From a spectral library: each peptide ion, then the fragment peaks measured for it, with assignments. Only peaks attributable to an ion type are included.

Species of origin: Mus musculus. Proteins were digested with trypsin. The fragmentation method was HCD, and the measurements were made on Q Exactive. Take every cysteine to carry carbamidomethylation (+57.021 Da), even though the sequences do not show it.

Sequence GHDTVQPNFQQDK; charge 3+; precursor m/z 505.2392
101.071; I=100 = immonium Q | 110.072; I=53 = immonium H
120.081; I=36 = immonium F | 129.102; I=38 = y1-18
130.086; I=21 = y1-17 | 147.113; I=31 = y1
184.108; I=18 = int PN-28 | 195.088; I=48 = b2
212.103; I=47 = int PN | 225.099; I=5 = int HD-28
226.119; I=5 = int QP | 253.093; I=7 = int HD
255.620; I=6 = b5(2+) | 262.140; I=14 = y2
276.134; I=6 = int FQ | 292.102; I=8 = b3-18
310.114; I=32 = b3 | 354.143; I=5 = int HDT
359.170; I=18 = b7-18(2+) | 372.190; I=7 = y3-18
373.170; I=6 = y3-17 | 390.196; I=17 = y3
393.154; I=28 = b4-18 | 411.163; I=62 = b4
430.200; I=21 = y7-17(2+) | 438.715; I=45 = y7(2+)
482.236; I=26 = a5 | 492.220; I=58 = b5-18
500.245; I=7 = y4-18 | 501.229; I=22 = y4-17
510.230; I=77 = b5 | 518.252; I=16 = y4
615.285; I=14 = int PNFQQ | 638.288; I=40 = b6
665.325; I=52 = y5 | 762.338; I=6 = y6-17
779.365; I=29 = y6 | 859.389; I=23 = y7-17
876.422; I=87 = y7
Certainty: confident, 99%

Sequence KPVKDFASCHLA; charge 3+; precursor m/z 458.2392
101.108; I=10 = a1 | 110.072; I=100 = immonium H
120.081; I=48 = immonium F | 203.139; I=26 = y2
276.164; I=8 = b5-17(2+) | 325.224; I=12 = b3
340.199; I=26 = y3 | 385.128; I=13 = int SCH
452.564; I=10 = precursor-17(3+) | 498.216; I=19 = int SCHL
500.235; I=11 = y4 | 524.743; I=24 = y9(2+)
569.243; I=13 = y5-18 | 577.284; I=9 = b10-17(2+)
585.787; I=27 = b10(2+) | 587.260; I=30 = y5
622.806; I=50 = y11(2+) | 658.299; I=10 = y6
920.391; I=9 = y8 | 1048.493; I=11 = y9
Certainty: confident, 99%

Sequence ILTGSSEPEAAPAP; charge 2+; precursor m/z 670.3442
116.071; I=100 = y1 | 169.097; I=61 = y2-18
187.108; I=12 = y2 | 199.181; I=13 = a2
227.103; I=5 = int EP | 227.176; I=10 = b2
240.134; I=6 = int AAP | 284.160; I=47 = y3
298.140; I=6 = int PEA | 328.223; I=1 = b3
355.198; I=5 = y4 | 369.177; I=9 = int PEAA
454.266; I=3 = b5-18 | 537.264; I=5 = y6-18
652.332; I=6 = y7 | 660.355; I=2 = a7
688.354; I=7 = b7 | 914.452; I=5 = b9
967.473; I=4 = b10-18 | 985.480; I=5 = b10
1038.510; I=9 = b11-18 | 1056.521; I=11 = b11
Certainty: confident, 99%